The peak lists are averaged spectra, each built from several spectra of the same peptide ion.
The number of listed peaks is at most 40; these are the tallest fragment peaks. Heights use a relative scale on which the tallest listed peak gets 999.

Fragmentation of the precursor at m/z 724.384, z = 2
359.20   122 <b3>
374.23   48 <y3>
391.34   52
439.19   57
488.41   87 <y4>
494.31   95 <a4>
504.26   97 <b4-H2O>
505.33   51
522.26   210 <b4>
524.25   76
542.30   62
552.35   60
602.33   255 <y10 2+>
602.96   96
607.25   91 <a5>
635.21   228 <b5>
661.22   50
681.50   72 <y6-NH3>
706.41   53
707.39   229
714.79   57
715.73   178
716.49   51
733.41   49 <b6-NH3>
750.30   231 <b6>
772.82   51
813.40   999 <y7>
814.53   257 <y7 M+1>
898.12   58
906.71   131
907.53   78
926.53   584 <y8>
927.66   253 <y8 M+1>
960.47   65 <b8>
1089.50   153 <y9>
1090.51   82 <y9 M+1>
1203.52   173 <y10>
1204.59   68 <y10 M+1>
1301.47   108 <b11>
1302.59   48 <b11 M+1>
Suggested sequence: LMNYIDPLNNIK
Reliability: high, 99%
Other contenders: none
Share of listed intensity explained: 76%

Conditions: Sample origin: Plasmodium falciparum. Fragmentation = CID. Fragment m/z values are accurate only to about 0.5.